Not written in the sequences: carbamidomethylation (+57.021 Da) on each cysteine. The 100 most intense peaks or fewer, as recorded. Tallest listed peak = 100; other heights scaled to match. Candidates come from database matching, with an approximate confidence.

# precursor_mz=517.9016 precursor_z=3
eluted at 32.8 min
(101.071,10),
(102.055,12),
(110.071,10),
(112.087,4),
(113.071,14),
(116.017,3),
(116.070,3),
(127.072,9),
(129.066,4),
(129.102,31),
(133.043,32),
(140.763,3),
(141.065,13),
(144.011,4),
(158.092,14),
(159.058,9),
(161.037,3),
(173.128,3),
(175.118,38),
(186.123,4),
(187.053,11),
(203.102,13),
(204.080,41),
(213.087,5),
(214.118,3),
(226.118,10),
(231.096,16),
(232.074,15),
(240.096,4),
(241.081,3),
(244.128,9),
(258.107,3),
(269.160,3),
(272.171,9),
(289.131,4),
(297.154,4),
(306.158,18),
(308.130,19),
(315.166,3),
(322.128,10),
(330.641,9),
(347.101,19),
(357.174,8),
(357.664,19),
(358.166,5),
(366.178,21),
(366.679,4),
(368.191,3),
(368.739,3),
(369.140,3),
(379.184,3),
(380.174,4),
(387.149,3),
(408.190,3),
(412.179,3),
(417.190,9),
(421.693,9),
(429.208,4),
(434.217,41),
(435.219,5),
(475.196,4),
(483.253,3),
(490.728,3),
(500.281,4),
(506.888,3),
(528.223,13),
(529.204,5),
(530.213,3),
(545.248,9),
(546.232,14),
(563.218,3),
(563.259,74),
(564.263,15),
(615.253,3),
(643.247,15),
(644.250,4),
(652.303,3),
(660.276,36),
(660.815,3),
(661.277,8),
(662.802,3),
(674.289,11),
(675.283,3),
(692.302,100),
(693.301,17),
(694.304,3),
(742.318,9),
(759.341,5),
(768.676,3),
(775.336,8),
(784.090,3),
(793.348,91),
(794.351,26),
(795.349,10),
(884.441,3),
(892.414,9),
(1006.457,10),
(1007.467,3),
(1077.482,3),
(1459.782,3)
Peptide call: CADKANVTEEQMR
Assignment confidence: 0.99
Mods: only the fixed ones | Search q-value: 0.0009 | Protein match: Lipocalin/cytosolic fatty-acid binding domain-containing protein (LOC100050100, A0A9L0RPN5) | Location: 145-157 | Taxon: Equus caballus | Observed mass: 1550.683 Da | Peptide ends: one end was not made by the enzyme | Order taken from the database: C1-A2
Peak annotations:
175.118,y1 +R
306.158,y2 +M
434.217,y3 +Q
563.259,y4 +E
692.302,y5 +E
793.348,y6 +T
892.414,y7 +V
1006.457,y8 +N
660.815,y11++ +DKA
232.074,b2 +CA
347.101,b3 +D
475.196,b4 +K
546.232,b5 +A
660.276,b6 +N
330.641,b6++
759.341,b7 +V
380.174,b7++
158.092,y1-NH3
289.131,y2-NH3
417.190,y3-NH3
545.248,y4-H2O
674.289,y5-H2O
775.336,y6-H2O
652.303,y11-NH3++
528.223,b5-H2O
529.204,b5-NH3
643.247,b6-NH3
322.128,b6-NH3++
742.318,b7-NH3
421.693,b8-H2O++
615.253,b11-NH3++
133.043,a1
204.080,a2
186.123,int(NV-CO)
203.102,int(TE-CO)
213.087,int(TE-H2O)
214.118,int(NV)
231.096,int(TE)
240.096,int(EQ-H2O)
244.128,int(DK)
258.107,int(EQ)
315.166,int(ADK)
369.140,int(EEQ-H2O)
387.149,int(EEQ)
429.208,int(DKAN)
101.071,imm(Q)
102.055,imm(E)
112.087,imm(R-NH3)
435.219,y3 M+1
564.263,y4 M+1
644.250,b6-NH3 M+1
661.277,b6 M+1
693.301,y5 M+1
694.304,y5 M+2
794.351,y6 M+1
795.349,y6 M+2
1007.467,y8 M+1

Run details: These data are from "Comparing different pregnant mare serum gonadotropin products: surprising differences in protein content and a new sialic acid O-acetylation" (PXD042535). The sample analysed here came from Equus caballus. Sample details: material: pregnant mare serum gonadotropin product; product: company D. Proteins were proteolysed with trypsin. Instrument: Q Exactive.